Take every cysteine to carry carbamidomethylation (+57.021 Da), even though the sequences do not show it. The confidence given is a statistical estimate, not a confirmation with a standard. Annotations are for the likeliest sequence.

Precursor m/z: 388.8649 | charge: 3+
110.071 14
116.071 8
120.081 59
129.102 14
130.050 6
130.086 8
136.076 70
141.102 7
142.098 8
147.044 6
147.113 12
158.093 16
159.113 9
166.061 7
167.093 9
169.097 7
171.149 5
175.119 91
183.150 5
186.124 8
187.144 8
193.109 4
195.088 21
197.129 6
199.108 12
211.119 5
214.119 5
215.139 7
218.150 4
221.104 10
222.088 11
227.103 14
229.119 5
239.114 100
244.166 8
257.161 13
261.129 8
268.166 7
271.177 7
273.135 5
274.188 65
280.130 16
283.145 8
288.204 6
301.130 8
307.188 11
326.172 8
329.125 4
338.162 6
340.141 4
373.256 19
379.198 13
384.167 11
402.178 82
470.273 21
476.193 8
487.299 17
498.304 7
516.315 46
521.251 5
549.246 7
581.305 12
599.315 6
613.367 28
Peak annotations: b2 239.114 | y1 175.119 | b3 402.178 | Y immonium 136.076 | y2 274.188 | F immonium 120.081 | y4-NH3 470.273 | y3 373.256 | y4 487.299 | y1-NH3 158.093 | H immonium 110.071 | y2-NH3 257.161 | b3-H2O 384.167 | b2-H2O 221.104 | internal HY 301.130 | internal NV-CO 186.124 | b4 549.246 | y5-NH3 599.315 | a4 521.251 | a2 211.119 | internal NV 214.119 | internal HY-CO 273.135
Top candidate: THYFENVVR
Confidence in the match: 99%
Modifications: none
Error: +0.4 ppm
Matched intensity: 61%

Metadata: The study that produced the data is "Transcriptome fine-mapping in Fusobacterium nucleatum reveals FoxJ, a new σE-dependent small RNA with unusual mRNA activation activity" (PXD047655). The analysed material came from Fusobacterium nucleatum subsp. nucleatum ATCC 23726. Recorded for this sample: strain: ATCC 23726; material: cells; genome: NZ_CP028109.1. Peptides were generated by digestion with trypsin. Fragmentation by HCD; spectra measured on Orbitrap Fusion.